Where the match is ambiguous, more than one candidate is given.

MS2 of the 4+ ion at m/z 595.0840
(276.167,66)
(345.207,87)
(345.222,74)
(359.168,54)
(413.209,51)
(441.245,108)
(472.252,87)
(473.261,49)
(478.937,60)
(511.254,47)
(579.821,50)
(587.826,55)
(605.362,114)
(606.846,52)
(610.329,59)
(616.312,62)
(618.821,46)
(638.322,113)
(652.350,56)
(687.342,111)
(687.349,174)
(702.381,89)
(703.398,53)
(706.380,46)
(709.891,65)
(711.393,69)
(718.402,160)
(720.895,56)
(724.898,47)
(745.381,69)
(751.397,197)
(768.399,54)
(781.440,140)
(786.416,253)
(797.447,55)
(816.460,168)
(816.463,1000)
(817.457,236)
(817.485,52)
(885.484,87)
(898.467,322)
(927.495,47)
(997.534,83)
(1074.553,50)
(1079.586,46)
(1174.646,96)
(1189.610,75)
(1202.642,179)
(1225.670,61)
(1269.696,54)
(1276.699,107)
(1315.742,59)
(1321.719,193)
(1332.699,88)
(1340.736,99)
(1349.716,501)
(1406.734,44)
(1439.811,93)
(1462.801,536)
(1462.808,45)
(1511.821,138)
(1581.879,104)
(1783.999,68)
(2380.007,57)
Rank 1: FKKPEDKESLFLVPNFLPTK (90%)
Modifications: none
Monoisotopic mass: 2376.3093 Da
Precursor mass error: -1.0 ppm
Share of listed intensity explained: 33%
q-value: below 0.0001
Residues the ladder does not order: F1-K2, K3-D6, K7-L10, P14-N15, F16-L17, P18-K20
Assigned peaks:
(276.167,66) <b2>
(345.207,87) <y3>
(345.222,74) <?>
(359.168,54) <internal PNF>
(413.209,51) <?>
(441.245,108) <?>
(472.252,87) <internal PNFL>
(473.261,49) <?>
(478.937,60) <?>
(511.254,47) <?>
(579.821,50) <y10-NH3++>
(587.826,55) <?>
(605.362,114) <y5>
(606.846,52) <?>
(610.329,59) <?>
(616.312,62) <?>
(618.821,46) <?>
(638.322,113) <?>
(652.350,56) <?>
(687.342,111) <?>
(687.349,174) <?>
(702.381,89) <y6-NH3>
(703.398,53) <?>
(706.380,46) <?>
(709.891,65) <?>
(711.393,69) <?>
(718.402,160) <?>
(720.895,56) <?>
(724.898,47) <?>
(745.381,69) <b6>
(751.397,197) <?>
(768.399,54) <?>
(781.440,140) <b13++>
(786.416,253) <?>
(797.447,55) <?>
(816.460,168) <y7>
(816.463,1000) <?>
(817.457,236) <?>
(817.485,52) <?>
(885.484,87) <?>
(898.467,322) <?>
(927.495,47) <?>
(997.534,83) <?>
(1074.553,50) <?>
(1079.586,46) <?>
(1174.646,96) <a10>
(1189.610,75) <?>
(1202.642,179) <b10>
(1225.670,61) <?>
(1269.696,54) <?>
(1276.699,107) <?>
(1315.742,59) <?>
(1321.719,193) <a11>
(1332.699,88) <b11-NH3>
(1340.736,99) <?>
(1349.716,501) <b11>
(1406.734,44) <?>
(1439.811,93) <?>
(1462.801,536) <b12>
(1462.808,45) <?>
(1511.821,138) <?>
(1581.879,104) <?>
(1783.999,68) <?>
(2380.007,57) <?>

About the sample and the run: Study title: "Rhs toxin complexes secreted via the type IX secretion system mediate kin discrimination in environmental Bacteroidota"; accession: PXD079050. Species sampled: Chryseobacterium nematophagum. The sample: material: culture supernatant (secreted proteins); time: overnight culture; extract: TCA precipitation. Digestion enzyme: trypsin. Spectra from timsTOF HT.